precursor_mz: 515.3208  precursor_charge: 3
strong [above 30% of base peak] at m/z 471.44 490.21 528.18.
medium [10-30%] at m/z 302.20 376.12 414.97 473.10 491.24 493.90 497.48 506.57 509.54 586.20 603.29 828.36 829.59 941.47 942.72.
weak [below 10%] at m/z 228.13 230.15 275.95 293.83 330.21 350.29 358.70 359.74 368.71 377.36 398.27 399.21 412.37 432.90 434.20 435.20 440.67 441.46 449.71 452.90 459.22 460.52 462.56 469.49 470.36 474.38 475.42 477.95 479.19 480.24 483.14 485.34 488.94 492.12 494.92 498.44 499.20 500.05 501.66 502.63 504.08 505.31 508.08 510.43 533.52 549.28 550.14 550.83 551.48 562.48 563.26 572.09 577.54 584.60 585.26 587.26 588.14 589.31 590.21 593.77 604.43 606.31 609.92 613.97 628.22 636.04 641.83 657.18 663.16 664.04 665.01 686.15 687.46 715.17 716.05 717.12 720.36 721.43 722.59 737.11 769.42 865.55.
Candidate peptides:
1. (tmt)-LQDELLLNK(tmt) | 0.80
Observed mass: 1542.941 Da
Marked peaks: 302.20 -> y3++, 358.70 -> y4++, 376.12 -> y1, 414.97 -> b5++ or y5++, 471.44 -> b6++, 473.10 -> y2-NH3, 490.21 -> y2, 491.24 -> y2 M+1, 509.54 -> prec-H2O+++, 528.18 -> b7++, 586.20 -> b3, 587.26 -> b3 M+1, 603.29 -> y3, 604.43 -> y3 M+1, 828.36 -> b5, 941.47 -> b6

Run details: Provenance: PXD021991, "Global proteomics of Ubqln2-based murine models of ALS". Organisms in this study: Homo sapiens and Mus musculus. Sample details: material: hippocampus; tmt channels: Ubqln2 knockout and wild type littermates mixed; method: TMT10-plex SPS-MS3, Orbitrap Fusion; fraction: 8. The protease here was trypsin. Fragmentation technique: CID. The fragment scans are low resolution (about ±0.5 m/z).